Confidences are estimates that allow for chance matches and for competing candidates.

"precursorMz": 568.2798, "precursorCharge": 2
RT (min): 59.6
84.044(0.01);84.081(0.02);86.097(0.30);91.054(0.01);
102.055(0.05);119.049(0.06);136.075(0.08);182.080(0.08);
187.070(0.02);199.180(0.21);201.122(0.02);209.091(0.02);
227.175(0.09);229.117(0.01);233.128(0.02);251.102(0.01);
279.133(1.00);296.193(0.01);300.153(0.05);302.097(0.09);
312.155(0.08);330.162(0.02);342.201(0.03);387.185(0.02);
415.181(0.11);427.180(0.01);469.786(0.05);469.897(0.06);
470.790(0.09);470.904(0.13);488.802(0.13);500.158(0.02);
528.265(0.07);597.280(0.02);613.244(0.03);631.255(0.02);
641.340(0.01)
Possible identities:
1) LIDADLSEPY (prob. 99%)
Formula: C51H78N10O19; Precursor mass error: +0.5 ppm; Bond coverage: 5 of 9; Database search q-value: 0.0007; Observed mass: 1134.545 Da; Specificity: one end was not made by the enzyme
Peaks accounted for: immonium E-H2O = 84.044, immonium L/I = 86.097, immonium E = 102.055, immonium Y = 136.075, y1+ = 182.080, int DA = 187.070, a2+ = 199.180, int LS = 201.122, b2+ = 227.175, int ID = 229.117, y2+ = 279.133, int IDA = 300.153, int DAD = 302.097, int LSE-H2O = 312.155, int LSE = 330.162, b3+ = 342.201, int ADLS = 387.185, int IDAD = 415.181, b5+ = 528.265

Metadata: The sample was prepared from Saccharomyces cerevisiae. Sample conditions: strain: BY4741; material: cells; genotype: MAK3-protein A tagged; treatment: bait Mak3p (NatC); extract: IgG affinity purification of translating ribosomes (sel-TRAP). The sample was digested using trypsin. Peptides were fragmented with HCD and the spectra were recorded on Q Exactive.